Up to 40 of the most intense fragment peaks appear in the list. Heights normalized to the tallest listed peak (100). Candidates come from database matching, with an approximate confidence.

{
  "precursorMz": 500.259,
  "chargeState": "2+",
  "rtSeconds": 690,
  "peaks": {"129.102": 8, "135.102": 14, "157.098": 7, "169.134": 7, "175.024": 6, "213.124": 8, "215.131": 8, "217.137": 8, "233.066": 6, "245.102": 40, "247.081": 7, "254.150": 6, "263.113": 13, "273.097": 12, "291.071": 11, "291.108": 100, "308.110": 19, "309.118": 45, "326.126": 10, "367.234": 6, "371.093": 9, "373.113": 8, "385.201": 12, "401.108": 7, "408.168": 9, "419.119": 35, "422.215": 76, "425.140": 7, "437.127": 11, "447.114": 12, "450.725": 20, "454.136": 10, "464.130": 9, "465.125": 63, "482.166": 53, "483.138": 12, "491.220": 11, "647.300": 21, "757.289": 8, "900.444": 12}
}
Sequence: VGPVDEVRE - firm, 99%
Modified residues: none | Molecular formula: C42H70N12O16 | Calculated monoisotopic mass: 998.5033 Da | Share of listed intensity explained: 20% | Bonds covered: 4 of 8 | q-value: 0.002 | Source protein: Cathepsin D (CTSD, P07339) | Residues: 302-310 | Taxon: Homo sapiens
Annotation: 129.102: a2; 157.098: b2; 254.150: b3; 422.215: y7^2; 450.725: y8^2; 647.300: y5; 900.444: y8

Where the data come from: Source species: Homo sapiens. Recorded for this sample: strain: A375; material: melanoma cells; extract: MHC class I immunopeptides (mild acid elution); method: Orbitrap Astral, data dependent acquisition. Prep note: protease digestion skipped. The experiment used HCD for fragmentation.